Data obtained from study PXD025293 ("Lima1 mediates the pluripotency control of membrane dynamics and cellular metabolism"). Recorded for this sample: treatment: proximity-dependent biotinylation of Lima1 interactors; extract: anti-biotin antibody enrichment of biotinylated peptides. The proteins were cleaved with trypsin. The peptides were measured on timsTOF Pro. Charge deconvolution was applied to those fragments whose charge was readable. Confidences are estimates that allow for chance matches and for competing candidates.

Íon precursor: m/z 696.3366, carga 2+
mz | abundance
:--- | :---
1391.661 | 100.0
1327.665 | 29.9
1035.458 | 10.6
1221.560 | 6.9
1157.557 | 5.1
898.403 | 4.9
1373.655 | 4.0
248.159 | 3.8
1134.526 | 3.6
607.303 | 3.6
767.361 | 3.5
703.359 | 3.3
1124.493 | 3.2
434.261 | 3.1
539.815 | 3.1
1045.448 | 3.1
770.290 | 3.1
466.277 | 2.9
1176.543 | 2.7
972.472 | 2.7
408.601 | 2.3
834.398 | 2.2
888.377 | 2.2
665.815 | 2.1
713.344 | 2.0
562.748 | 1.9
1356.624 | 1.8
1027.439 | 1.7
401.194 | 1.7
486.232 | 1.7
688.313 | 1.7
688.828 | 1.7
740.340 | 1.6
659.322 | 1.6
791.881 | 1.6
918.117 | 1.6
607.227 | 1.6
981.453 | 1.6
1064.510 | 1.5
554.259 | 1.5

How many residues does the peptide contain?
13 residues in total.

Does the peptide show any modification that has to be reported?
Yes, it has oxidation on M8.

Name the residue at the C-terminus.
That is lysine (K).

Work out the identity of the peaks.
y2 +TK (248.16); y4 +SV (434.26); y7 +DM(ox)A (767.36); y8 +M (898.40); y9 +H (1035.46); y10 +V (1134.53); y11 +S (1221.56); b7 (740.34); b10 +M(ox)AS (1045.45); y7-CH4SO (703.36); y8-CH4SO (834.40); y11-CH4SO (1157.56); b6-H2O (607.30); b10-H2O (1027.44); p (1391.66)

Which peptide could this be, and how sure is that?
GLSVHMDM(ox)ASVTK
Posterior probability: 99%